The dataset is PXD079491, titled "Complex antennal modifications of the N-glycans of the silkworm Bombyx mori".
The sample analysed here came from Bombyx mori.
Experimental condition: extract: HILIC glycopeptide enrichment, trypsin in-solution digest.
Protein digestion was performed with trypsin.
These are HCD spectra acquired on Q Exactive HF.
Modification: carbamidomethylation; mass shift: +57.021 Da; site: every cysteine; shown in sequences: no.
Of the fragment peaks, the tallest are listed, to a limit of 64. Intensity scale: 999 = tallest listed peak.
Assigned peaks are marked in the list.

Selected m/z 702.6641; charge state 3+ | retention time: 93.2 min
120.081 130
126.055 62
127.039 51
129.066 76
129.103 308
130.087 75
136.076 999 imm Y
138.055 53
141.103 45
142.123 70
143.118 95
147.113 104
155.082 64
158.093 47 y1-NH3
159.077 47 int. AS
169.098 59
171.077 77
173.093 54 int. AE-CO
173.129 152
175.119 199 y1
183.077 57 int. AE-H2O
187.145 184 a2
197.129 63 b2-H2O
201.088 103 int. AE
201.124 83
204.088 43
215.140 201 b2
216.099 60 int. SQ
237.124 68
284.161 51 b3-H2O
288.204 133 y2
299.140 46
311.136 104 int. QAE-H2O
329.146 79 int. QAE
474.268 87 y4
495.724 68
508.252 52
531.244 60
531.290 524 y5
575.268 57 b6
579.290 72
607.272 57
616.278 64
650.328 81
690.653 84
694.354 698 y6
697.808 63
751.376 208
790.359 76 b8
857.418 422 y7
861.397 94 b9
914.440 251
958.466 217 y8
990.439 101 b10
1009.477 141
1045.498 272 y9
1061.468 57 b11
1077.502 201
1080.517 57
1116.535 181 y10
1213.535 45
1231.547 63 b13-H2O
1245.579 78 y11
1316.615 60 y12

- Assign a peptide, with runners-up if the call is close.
  - LTSSDASQAEASTYYGGELR (0.99)

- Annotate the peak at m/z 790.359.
  m/z 790.359 is b8: the first 8 residues (LTSSDASQ), charge 1+.